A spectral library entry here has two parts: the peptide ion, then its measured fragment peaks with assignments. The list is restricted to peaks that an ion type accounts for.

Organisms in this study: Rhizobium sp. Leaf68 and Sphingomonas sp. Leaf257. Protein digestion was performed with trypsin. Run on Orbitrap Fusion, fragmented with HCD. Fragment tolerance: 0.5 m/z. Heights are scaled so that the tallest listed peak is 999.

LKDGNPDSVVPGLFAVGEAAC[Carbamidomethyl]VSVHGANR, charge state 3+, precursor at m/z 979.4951
175.15	111	y1
289.21	80	y2
357.12	78	b3
360.22	113	y3
417.19	472	y4
511.30	111	b5-NH3
528.35	183	b5
554.31	472	y5
555.24	105	y5+i
635.84	189	y12²⁺
653.42	146	y6
664.33	236	y13²⁺
713.95	154	y14²⁺
720.69	189	b14²⁺
740.41	541	y7 or b7
749.35	115	y15²⁺
756.06	285	b15²⁺
822.85	137	y16²⁺
839.45	150	y8
926.42	182	b9
956.68	999	y19²⁺
973.64	151	prec-H2O³⁺
999.50	282	y9
1006.25	190	y20²⁺
1025.59	562	b10
1026.55	203	b10+i
1070.55	267	y10
1071.45	123	y10+i
1141.57	87	y11
Est. probability: 99%

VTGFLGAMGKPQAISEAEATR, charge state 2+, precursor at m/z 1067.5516
175.20	199	y1
240.20	284	b3-H2O
347.21	304	y3
377.13	269	a4
405.31	197	b4
518.16	228	b5
529.30	302	y5-H2O or y10-H2O²⁺
547.25	509	y5
548.31	206	y5+i
618.31	211	a7
646.36	424	b7
759.42	193	b8-H2O
763.36	363	y7
764.33	182	y7+i
777.44	187	b8
808.99	533	y16²⁺
865.88	430	y17²⁺
1059.30	999	prec-NH3²⁺
1172.64	306	y11
1173.64	184	y11+i
Est. probability: 99%

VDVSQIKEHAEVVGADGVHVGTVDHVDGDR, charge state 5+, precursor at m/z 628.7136
110.20	309	immonium H
175.14	357	y1
187.11	589	a2
201.13	187	b4²⁺
215.12	659	b2
347.18	618	y3
349.85	391	y6²⁺
462.30	999	y4
518.84	228	b9²⁺
526.82	264	y15³⁺ or y10-H2O²⁺
535.69	220	y10²⁺
561.29	845	y5
585.48	522	y11²⁺
602.46	404	y18³⁺
618.98	464	b11²⁺
625.42	395	prec-H2O⁵⁺
668.57	190	b12²⁺
698.30	306	y6
732.02	446	y14²⁺
789.66	368	y15²⁺
813.36	186	y7
853.65	881	y17²⁺
903.12	651	y18²⁺
1070.44	306	y10
Est. probability: 99%

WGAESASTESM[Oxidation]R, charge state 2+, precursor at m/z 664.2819
175.13	347	y1
244.09	325	b2
315.16	201	b3
444.17	141	b4
574.32	119	a6
639.17	251	y5
655.38	999	prec-H2O²⁺
726.32	258	y6
797.38	256	y7
884.46	306	y8
Est. probability: 99%